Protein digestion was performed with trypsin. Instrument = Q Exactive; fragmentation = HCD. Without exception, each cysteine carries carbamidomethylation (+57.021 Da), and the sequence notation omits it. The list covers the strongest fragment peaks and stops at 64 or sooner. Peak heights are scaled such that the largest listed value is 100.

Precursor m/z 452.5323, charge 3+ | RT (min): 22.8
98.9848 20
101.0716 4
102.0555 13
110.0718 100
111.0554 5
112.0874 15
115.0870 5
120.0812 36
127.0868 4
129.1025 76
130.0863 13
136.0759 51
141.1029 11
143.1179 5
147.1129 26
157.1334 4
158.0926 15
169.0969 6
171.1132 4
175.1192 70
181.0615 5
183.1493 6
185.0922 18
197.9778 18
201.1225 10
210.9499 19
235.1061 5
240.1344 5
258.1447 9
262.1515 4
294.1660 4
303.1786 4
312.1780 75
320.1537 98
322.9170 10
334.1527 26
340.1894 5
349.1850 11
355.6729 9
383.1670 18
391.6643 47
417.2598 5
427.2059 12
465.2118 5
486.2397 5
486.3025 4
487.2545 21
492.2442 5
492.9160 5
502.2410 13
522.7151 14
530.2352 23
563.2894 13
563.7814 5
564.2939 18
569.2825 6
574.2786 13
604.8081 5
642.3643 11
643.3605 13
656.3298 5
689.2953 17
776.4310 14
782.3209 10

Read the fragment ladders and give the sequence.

Precursor m/z 452.5323 at 3+ works out to 1354.575 Da neutral mass.

y series, reading in from the C-terminus, initial value water plus a proton (19.018):
y1 175.1192: +156.1014 = R
y2 312.1780: +137.0588 = H
y3 427.2059: +115.0279 = D
y4 574.2786: +147.0727 = F
y5 689.2953: +115.0167 = D
Delta mass, final y ion to intact peptide (MH+): 666.29 = an open gap

The b ions, taken from the N-terminus, build up from a proton (1.007):
b 383.1670: +382.1597 = an open gap
b 530.2352: +147.0682 = F
b 782.3209: +252.0857 = a gap that may be D + H (this step gives no order)

Given the precursor mass, the b ion at 530.2352 and the y ion at 689.2953 break bonds that are 137.06 apart: H

Result: (382.1597 Da)FHDFDHR, incomplete where a mass is shown.

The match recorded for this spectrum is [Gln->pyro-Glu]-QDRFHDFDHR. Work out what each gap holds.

- [Gln->pyro-Glu]-QDR: calculated 382.160, observed 382.1597
The peptide's calculated mass is 1354.580 Da.

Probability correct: 0.99
Labelled peaks: imm. H = 110.0718; y2 = 312.1780; y1 = 175.1192; b6^2 = 391.6643; imm. F = 120.0812; b5^2 = 334.1527; b4 = 530.2352; b3 = 383.1670; y5 = 689.2953; y1-NH3 = 158.0926; imm. R-NH3 = 112.0874; b8^2 = 522.7151; y4 = 574.2786; a4 = 502.2410; y3 = 427.2059; b6 = 782.3209; y2-H2O = 294.1660; imm. Q = 101.0716